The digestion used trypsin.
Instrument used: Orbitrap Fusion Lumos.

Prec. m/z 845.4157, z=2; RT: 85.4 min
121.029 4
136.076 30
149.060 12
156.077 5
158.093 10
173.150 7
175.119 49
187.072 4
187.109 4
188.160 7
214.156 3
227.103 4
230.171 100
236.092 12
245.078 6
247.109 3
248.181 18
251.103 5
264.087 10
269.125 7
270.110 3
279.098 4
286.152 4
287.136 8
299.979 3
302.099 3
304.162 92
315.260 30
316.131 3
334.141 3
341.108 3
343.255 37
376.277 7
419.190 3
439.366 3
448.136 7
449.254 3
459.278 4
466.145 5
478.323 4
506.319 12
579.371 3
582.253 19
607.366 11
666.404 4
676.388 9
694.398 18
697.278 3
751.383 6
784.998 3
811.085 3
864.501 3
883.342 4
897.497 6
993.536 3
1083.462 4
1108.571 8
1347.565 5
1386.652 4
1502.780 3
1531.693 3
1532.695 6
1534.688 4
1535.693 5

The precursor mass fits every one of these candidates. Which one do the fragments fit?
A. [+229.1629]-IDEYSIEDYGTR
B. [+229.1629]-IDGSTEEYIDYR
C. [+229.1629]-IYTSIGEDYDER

(C)
For the b and y ions, the match counts are 3 for A, 3 for B and 16 for C.

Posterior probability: 99%
Marked peaks: 136.076 Imm-Y, 158.093 y1-NH3, 175.119 y1, 187.072 int(GE), 230.171 intact tag, 245.078 int(ED), 251.103 int(DY-CO), 279.098 int(DY), 286.152 y2-H2O, 287.136 y2-NH3, 302.099 int(GED), 304.162 y2, 315.260 a1, 343.255 b1, 419.190 y3, 478.323 a2, 506.319 b2, 579.371 a3, 582.253 y4, 607.366 b3, 666.404 a4, 676.388 b4-H2O, 694.398 b4, 697.278 y5, 864.501 b6, 883.342 y7, 993.536 b7, 1083.462 y9, 1108.571 b8, 1347.565 y11, 1386.652 b10